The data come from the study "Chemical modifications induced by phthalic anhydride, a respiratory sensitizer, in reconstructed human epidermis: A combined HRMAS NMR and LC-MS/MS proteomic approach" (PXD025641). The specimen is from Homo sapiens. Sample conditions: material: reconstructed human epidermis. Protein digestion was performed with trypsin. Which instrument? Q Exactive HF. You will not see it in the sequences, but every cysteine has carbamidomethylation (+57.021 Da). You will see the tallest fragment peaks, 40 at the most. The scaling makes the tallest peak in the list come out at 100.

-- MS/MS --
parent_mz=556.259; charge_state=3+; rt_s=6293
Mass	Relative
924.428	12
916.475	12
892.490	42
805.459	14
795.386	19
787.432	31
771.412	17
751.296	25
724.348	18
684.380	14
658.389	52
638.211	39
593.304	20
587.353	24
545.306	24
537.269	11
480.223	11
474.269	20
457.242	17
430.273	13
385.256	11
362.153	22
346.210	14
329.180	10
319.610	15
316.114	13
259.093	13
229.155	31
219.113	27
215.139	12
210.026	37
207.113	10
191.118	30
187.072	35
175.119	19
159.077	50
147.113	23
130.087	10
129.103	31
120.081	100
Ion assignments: y1 = 147.113 | y3 = 346.210 | y4 = 474.269 | y5 = 587.353 | y6 = 658.389 | y7 = 787.432 | y8 = 916.475 | b5 = 638.211 | b5++ = 319.610 | b6 = 751.296 | y1-H2O = 129.103 | y1-NH3 = 130.087 | y3-NH3 = 329.180 | y4-NH3 = 457.242
What it could be:
1. NKLNDLEEALQQAK, carrying an iron(III) ion in place of three protons (+52.911 Da) at an undetermined site, highly likely
Source protein: Keratin, type II cytoskeletal 2 epidermal (KRT2, P35908)
Position in protein: 440-453
Organism: Homo sapiens
Precursor neutral mass: 1665.755 Da